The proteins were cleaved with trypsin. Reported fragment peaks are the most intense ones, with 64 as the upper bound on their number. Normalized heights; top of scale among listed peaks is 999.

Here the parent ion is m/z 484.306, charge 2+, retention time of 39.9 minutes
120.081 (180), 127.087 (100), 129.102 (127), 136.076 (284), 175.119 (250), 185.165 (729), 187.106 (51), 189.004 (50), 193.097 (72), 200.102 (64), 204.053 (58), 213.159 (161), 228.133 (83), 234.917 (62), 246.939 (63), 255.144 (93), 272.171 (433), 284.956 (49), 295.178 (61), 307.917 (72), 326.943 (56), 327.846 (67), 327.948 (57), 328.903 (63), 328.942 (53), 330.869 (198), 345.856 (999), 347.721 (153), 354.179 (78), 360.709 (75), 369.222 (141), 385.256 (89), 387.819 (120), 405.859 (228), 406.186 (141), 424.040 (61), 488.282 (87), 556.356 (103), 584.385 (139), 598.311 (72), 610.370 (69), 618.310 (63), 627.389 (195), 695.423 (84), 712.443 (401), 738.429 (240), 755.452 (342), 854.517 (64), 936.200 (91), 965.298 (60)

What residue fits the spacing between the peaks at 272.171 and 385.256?
The gap amounts to 113.085; the matching residue is leucine or isoleucine (L/I) at residue mass 113.084.

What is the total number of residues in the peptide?
Peptide length = 8 residues.

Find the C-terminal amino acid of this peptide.
Residue: arginine (R).

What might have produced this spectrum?
1) IVQAK(+43.01)IPR (prob. 90%)

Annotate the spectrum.
y1: 175.119
y2: 272.171
y3: 385.256
y4: 556.356
y5: 627.389
y6: 755.452
y7: 854.517
b2: 213.159
y2-NH3: 255.144
y5-NH3: 610.370
y6-NH3: 738.429
a2: 185.165

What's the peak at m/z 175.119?
At m/z 175.119: y1, corresponding to the last residue (R), charge 1+.

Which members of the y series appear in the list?
y1, y2, y3, y4, y5, y6 and y7.

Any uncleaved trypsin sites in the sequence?
Missed sites: 0.